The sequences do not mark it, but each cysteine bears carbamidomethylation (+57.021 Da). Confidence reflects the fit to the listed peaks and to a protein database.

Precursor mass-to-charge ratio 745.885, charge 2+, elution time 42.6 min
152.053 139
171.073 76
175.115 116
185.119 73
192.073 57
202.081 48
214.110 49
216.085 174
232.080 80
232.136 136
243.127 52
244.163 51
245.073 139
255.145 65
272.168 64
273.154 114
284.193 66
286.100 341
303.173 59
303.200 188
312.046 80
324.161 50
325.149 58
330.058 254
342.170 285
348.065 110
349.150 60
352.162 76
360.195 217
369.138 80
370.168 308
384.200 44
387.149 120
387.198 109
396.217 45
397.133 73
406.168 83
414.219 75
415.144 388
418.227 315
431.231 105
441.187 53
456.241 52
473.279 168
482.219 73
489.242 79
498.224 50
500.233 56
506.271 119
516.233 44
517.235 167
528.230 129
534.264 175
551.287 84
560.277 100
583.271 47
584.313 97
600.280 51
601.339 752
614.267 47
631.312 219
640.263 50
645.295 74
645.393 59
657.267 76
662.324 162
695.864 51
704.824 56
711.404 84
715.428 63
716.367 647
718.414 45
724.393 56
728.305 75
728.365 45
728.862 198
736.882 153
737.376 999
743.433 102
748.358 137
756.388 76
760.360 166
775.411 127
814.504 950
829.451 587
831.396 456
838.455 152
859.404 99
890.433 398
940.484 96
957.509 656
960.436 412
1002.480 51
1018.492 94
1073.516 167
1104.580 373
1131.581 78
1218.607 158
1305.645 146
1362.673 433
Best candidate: KGSNFQLDQLQGR
Match confidence: secure
Lower-ranked matches: none
Modified residues: none
Calculated mass: 1489.7637 Da
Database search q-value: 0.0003
Observed mass: 1489.755 Da
Order not fixed by the main ion series: G12-R13
Peak identities:
mz,ion
202.081,internal SN
232.136,y2
255.145,b3-H2O
273.154,b3
349.150,internal SNF
360.195,y3
370.168,b4-NH3
387.198,b4
406.168,internal GSNF
473.279,y4
506.271,a5
517.235,b5-NH3
534.264,b5
584.313,y5-NH3
601.339,y5
645.295,b6-NH3
662.324,b6
716.367,y6
736.882,prec-H2O(2+)
737.376,prec-NH3(2+)
775.411,b7
829.451,y7
890.433,b8
940.484,y8-NH3
957.509,y8
1018.492,b9
1104.580,y9
1131.581,b10
1218.607,y10
1305.645,y11
1362.673,y12

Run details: Protease for the digest: trypsin. Measured on impact II.